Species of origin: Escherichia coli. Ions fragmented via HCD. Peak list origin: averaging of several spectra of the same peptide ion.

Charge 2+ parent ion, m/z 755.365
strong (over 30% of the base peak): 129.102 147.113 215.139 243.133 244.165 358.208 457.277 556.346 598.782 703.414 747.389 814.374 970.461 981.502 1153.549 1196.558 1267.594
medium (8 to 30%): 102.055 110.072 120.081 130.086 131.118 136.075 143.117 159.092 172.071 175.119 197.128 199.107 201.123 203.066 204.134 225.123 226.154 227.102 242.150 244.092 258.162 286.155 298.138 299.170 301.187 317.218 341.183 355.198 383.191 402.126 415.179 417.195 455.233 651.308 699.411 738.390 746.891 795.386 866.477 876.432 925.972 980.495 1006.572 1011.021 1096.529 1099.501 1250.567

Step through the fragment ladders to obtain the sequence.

Taking the precursor at m/z 755.365 with its charge of 2+, we get a neutral mass of 1508.715 Da.

From the C-terminus, the y series, with water plus one proton (19.018) as its origin:
y1 147.113: +128.095 = K
y2 244.165: +97.052 = P
y ion 556.346: +312.181 = residues left unassigned
y ion 703.414: +147.068 = F
y ion 866.477: +163.063 = Y
y ion 981.502: +115.025 = D
y ion 1096.529: +115.027 = D
y ion 1153.549: +57.020 = G
y ion 1267.594: +114.045 = N
Subtracting the last y ion from MH+: 242.13 = a gap that may be E + L/I, or K + N (this step gives no order)

Reading, N- to C-terminus: [242.13 Da]NGDDYF[312.181 Da]PK (unresolved stretches are given as masses).

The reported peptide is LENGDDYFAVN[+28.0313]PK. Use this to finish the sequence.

242.13 = LE (calculated 242.127)
312.181 = AVN[+28.0313] (calculated 312.180)
Peptide mass: 1508.715 Da (calculated).

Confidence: 98%
Peak assignments:
215.14	a2
244.17	y2
243.13	b2
703.41	y6
1267.59	y11
129.10	y1-H2O
147.11	y1
981.50	y8
556.35	y5
1153.55	y10
136.08	Imm-Y
866.48	y7
102.06	Imm-E
1096.53	y9
120.08	Imm-F
130.09	y1-NH3
1250.57	y11-NH3
226.15	y2-H2O
402.13	internal-NGDD
225.12	b2-H2O